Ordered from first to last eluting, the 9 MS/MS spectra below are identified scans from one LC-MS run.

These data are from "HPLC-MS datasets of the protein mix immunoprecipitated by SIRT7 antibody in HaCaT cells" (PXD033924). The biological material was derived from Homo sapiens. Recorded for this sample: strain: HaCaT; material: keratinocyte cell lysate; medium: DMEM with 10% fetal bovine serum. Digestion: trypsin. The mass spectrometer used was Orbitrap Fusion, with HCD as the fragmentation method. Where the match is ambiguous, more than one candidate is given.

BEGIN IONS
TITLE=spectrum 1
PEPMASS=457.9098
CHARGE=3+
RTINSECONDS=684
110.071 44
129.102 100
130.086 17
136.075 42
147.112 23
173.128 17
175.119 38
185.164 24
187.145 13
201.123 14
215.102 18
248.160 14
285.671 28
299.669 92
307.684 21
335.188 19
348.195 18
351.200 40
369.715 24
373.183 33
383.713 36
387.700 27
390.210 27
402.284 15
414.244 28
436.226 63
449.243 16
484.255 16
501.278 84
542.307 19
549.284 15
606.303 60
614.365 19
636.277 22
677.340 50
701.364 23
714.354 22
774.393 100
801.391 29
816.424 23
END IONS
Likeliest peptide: RSEKPPAGSIC[+71.0371]R [90%]
Taxon: Homo sapiens
Identified fragments: internal SI-CO = 173.13 | y1+ = 175.12 | internal SI = 201.12 | b5++ = 299.67 | b6++ = 348.20 | b3+ = 373.18 | b7++ = 383.71 | y7++ = 387.70 | y8++ = 436.23 | b4-NH3+ = 484.26 | b4+ = 501.28 | y4+ = 549.28 | y5+ = 606.30 | y6+ = 677.34 | y7+ = 774.39

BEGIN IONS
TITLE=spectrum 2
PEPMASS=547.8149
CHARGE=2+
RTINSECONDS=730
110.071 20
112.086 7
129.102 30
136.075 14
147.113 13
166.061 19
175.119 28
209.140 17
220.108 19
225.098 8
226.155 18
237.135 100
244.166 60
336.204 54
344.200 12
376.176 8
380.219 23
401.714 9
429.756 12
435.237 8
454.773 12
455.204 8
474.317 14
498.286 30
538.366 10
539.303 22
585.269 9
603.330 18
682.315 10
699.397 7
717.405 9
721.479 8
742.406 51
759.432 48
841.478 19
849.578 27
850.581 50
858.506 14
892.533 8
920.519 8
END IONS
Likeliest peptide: VHVPARPYR [99%]
Cleavages seen: 5 of 8 | Taxon: Homo sapiens | Order not shown by the fragments: P4-R6, P7-Y8
Identified fragments: imm H = 110.07 | imm R-NH3 = 112.09 | imm Y = 136.08 | y1+ = 175.12 | a2+ = 209.14 | b2+ = 237.14 | b3+ = 336.20 | y6++ = 380.22 | y7++ = 429.76 | y3+ = 435.24 | y8++ = 498.29 | parent-NH3++ = 539.30 | y6-NH3+ = 742.41 | y6+ = 759.43 | y7-NH3+ = 841.48 | y7+ = 858.51 | b8+ = 920.52

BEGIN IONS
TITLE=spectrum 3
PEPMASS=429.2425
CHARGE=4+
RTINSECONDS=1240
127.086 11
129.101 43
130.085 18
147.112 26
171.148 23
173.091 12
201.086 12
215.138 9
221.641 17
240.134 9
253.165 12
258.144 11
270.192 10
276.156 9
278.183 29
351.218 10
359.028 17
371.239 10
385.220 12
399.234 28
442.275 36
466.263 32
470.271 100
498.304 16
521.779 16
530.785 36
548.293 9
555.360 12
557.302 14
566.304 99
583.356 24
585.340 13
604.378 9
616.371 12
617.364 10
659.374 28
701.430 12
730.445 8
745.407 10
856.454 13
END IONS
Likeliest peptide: LAGVELAETGKAWLQK [90%]
Cleavages seen: 4 of 15 | Taxon: Homo sapiens | Order not shown by the fragments: L1-L6, T9-Q15
Identified fragments: y1-H2O+ = 129.10 | y1-NH3+ = 130.09 | y1+ = 147.11 | y2-NH3+ = 258.14 | y8++ = 466.26 | y9-H2O++ = 521.78 | y9++ = 530.79 | y4-NH3+ = 557.30 | y10++ = 566.30 | b6+ = 583.36

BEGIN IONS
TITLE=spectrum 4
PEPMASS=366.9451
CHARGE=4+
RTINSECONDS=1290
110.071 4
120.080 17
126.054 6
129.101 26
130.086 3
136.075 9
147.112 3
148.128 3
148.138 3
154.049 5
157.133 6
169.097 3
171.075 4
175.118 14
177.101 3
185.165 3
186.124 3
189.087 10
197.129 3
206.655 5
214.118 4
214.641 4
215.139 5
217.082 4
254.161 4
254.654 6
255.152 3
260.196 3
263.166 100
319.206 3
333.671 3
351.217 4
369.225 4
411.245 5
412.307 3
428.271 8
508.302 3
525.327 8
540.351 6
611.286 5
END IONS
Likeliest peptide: SEIKGFYDPPRR [90%]
Cleavages seen: 4 of 11 | Taxon: Homo sapiens | Order not shown by the fragments: S1-E2, I3-D8, P10-R11
Identified fragments: imm F = 120.08 | imm Y = 136.08 | y1+ = 175.12 | internal KG = 186.12 | a2+ = 189.09 | y3++ = 214.64 | b2+ = 217.08 | internal PR = 254.16 | y4-NH3++ = 254.65 | y4++ = 263.17 | internal PPR = 351.22 | y3-NH3+ = 411.25 | y3+ = 428.27 | y4-NH3+ = 508.30 | y4+ = 525.33

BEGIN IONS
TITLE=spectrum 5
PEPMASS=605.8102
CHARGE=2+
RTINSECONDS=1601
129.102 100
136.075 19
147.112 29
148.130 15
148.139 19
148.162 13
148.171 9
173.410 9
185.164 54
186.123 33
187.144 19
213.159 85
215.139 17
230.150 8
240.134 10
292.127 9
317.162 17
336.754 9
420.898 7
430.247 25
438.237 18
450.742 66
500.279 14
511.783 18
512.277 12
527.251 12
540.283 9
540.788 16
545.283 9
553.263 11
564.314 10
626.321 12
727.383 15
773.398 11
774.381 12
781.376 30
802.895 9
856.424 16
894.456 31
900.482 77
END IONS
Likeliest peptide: MGKIDIDYQK [99%]
Cleavages seen: 8 of 9 | Taxon: Homo sapiens | Order not shown by the fragments: Y8-Q9
Identified fragments: y1-H2O+ = 129.10 | imm Y = 136.08 | y1+ = 147.11 | b3+ = 317.16 | b4+ = 430.25 | y3+ = 438.24 | y8++ = 511.78 | y9++ = 540.28 | b5+ = 545.28 | y4+ = 553.26 | b7+ = 773.40 | y6+ = 781.38 | y7+ = 894.46

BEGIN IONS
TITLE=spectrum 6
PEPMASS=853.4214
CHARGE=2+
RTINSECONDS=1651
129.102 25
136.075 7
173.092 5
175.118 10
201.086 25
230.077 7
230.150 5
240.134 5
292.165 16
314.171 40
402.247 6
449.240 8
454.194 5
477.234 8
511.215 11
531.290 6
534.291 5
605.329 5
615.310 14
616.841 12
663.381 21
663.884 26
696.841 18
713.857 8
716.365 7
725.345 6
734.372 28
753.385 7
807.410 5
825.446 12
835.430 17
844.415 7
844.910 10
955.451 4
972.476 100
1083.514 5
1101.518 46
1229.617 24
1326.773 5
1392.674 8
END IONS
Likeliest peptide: AELYKEPTNEELNR [99%]
Cleavages seen: 8 of 13 | Taxon: Homo sapiens | Order not shown by the fragments: A1-E2, P7-E10, L12-N13
Identified fragments: imm Y = 136.08 | a2+ = 173.09 | y1+ = 175.12 | b2+ = 201.09 | internal YK = 292.17 | b3+ = 314.17 | y3+ = 402.25 | a4+ = 449.24 | b4+ = 477.23 | y4+ = 531.29 | internal ELYK = 534.29 | b5+ = 605.33 | y10++ = 615.31 | y11++ = 696.84 | b6-H2O+ = 716.37 | b6+ = 734.37 | y12++ = 753.39 | parent-H2O++ = 844.42 | parent-NH3++ = 844.91 | y8-NH3+ = 955.45 | y8+ = 972.48 | y9-H2O+ = 1083.51 | y9+ = 1101.52 | y10+ = 1229.62 | y11+ = 1392.67

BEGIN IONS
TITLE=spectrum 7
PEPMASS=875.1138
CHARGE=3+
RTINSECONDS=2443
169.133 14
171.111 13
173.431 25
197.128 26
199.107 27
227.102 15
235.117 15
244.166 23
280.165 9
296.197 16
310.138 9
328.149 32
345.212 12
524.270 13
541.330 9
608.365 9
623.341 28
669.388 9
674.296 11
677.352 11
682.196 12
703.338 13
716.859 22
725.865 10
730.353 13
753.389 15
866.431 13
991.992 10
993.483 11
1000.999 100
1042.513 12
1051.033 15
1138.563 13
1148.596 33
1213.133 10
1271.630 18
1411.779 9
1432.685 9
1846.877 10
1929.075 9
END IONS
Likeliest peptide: TPEPVVPTAPEPHPTTSTDQPVTPK [90%]
Cleavages seen: 11 of 24 | Taxon: Homo sapiens | Order not shown by the fragments: T1-P2, P4-V5, P7-A9, P10-E11, P12-H13, P14-D19, P21-V22, P24-K25
Identified fragments: internal PV-CO = 169.13 | a2+ = 171.11 | internal PV = 197.13 | b2+ = 199.11 | internal PE = 227.10 | internal PH = 235.12 | y2+ = 244.17 | internal PVV = 296.20 | b3-H2O+ = 310.14 | b3+ = 328.15 | y3+ = 345.21 | b5+ = 524.27 | y5+ = 541.33 | b6+ = 623.34 | y6+ = 669.39 | y14++ = 753.39 | y16++ = 866.43 | y19-H2O++ = 991.99 | y19++ = 1001.00 | y22++ = 1148.60 | y23++ = 1213.13 | y12+ = 1271.63

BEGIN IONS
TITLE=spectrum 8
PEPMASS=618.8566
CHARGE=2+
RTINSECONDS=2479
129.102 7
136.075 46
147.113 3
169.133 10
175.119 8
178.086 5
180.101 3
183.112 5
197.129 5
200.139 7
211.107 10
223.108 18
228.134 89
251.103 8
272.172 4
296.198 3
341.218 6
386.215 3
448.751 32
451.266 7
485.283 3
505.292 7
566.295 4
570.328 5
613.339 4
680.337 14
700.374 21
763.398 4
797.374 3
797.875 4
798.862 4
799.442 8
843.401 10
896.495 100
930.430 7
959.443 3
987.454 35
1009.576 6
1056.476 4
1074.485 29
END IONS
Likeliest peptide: LNIPVSQVNPR [99%]
Cleavages seen: 9 of 10 | Order not shown by the fragments: L1-N2
Identified fragments: internal PV-CO = 169.13 | y1+ = 175.12 | internal PV = 197.13 | a2+ = 200.14 | b2-NH3+ = 211.11 | b2+ = 228.13 | y2+ = 272.17 | b3+ = 341.22 | y3+ = 386.22 | y8++ = 448.75 | y4+ = 485.28 | y9++ = 505.29 | y5+ = 613.34 | y6+ = 700.37 | y7+ = 799.44 | y8+ = 896.50 | y9+ = 1009.58
Apparently also in the isolation window: YSGSYNDYLR, charge 2, m/z 619.28; its peaks: b2+ = 251.10 | y3+ = 451.27 | y4+ = 566.30 | y5+ = 680.34 | y6+ = 843.40 | y7+ = 930.43 | y8+ = 987.45 | y9+ = 1074.49

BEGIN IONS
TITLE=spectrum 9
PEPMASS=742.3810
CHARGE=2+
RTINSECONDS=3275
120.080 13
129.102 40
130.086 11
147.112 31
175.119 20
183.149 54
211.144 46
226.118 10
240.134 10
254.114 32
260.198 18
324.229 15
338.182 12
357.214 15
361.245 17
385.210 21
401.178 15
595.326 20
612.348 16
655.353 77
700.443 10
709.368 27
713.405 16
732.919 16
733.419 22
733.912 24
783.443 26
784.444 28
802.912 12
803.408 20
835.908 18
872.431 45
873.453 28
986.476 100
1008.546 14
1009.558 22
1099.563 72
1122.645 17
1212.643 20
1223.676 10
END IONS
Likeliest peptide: SSPLLNYNTGVYR [99%]
Cleavages seen: 9 of 12 | Taxon: Homo sapiens | Order not shown by the fragments: T9-V11
Identified fragments: y1+ = 175.12 | internal PL-CO = 183.15 | internal PL = 211.14 | b3-H2O+ = 254.11 | internal PLL = 324.23 | y2+ = 338.18 | a4+ = 357.21 | b4+ = 385.21 | y5+ = 595.33 | y11++ = 655.35 | y6+ = 709.37 | y7+ = 872.43 | y8+ = 986.48 | y9+ = 1099.56 | y10+ = 1212.64
Apparently also in the isolation window: REDLVVAPAGITLK, charge 2, m/z 741.44; its peaks: y1+ = 147.11 | y2+ = 260.20 | y3+ = 361.25 | b3+ = 401.18 | b7+ = 783.44 | b10+ = 1008.55